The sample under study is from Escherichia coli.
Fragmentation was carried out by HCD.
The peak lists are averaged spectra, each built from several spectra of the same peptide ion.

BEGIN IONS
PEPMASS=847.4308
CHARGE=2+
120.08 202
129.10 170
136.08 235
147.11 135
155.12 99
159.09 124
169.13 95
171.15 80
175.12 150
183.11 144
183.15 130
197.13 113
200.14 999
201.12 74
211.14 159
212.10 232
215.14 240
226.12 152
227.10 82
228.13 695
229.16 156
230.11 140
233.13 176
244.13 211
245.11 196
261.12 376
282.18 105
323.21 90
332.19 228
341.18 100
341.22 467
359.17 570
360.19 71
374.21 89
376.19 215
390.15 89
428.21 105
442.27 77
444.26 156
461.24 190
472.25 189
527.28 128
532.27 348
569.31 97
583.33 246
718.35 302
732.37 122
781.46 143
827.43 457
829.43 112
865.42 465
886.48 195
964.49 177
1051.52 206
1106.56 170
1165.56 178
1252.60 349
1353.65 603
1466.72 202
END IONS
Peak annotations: 120.08 is immonium F; 129.10 is y1-H2O; 147.11 is y1; 159.09 is immonium W; 197.13 is LT-H2O internal; 200.14 is a2; 201.12 is y2-NH3; 215.14 is LT internal; 228.13 is b2; 323.21 is b3-H2O; 332.19 is y4; 341.22 is b3; 442.27 is b4; 461.24 is y5; 532.27 is y6; 718.35 is y7; 865.42 is y8; 964.49 is y9; 1051.52 is y10; 1165.56 is y11; 1252.60 is y12; 1353.65 is y13; 1466.72 is y14
Candidate peptides:
#1 NLLTSNSVFWAEGGAK (confidence 0.99)
PTMs: none
Elemental formula: C76H116N20O24
Bond coverage: 12 of 15
Order not fixed by the main ion series: N1-L2, G13-A15